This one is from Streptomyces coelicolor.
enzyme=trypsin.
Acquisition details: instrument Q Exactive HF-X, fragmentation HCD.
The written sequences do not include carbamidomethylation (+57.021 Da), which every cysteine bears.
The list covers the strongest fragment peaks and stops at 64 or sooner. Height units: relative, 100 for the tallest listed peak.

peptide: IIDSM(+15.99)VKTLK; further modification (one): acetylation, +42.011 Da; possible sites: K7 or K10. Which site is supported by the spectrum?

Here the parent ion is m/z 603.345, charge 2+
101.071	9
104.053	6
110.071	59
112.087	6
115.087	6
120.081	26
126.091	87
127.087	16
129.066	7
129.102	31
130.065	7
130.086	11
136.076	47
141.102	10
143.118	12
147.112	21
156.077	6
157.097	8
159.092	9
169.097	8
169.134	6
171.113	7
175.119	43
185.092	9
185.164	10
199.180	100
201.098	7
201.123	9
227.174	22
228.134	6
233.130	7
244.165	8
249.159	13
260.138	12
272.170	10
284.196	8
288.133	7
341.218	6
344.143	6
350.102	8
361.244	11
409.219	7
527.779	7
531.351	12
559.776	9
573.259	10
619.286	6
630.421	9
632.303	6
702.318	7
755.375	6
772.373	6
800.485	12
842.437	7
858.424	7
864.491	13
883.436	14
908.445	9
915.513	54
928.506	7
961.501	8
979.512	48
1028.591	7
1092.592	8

The answer is K7, corresponding to IIDSM(+15.99)VK(+42.01)TLK. The signal assigned to y1 at 147.112 and y3 at 361.244 is compatible with K7 and not with K10.

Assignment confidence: 99%
Explained peaks: 104.053 imm. M, 126.091 imm. K(ac)-NH3, 129.102 y1-H2O, 130.086 y1-NH3, 143.118 imm. K(ac), 147.112 y1, 199.180 a2, 227.174 b2, 350.102 internal-DSM(+15.99), 361.244 y3, 531.351 y4, 630.421 y5, 800.485 y7-CH4SO, 864.491 y7, 915.513 y8-CH4SO, 961.501 y8-H2O, 979.512 y8, 1028.591 y9-CH4SO, 1092.592 y9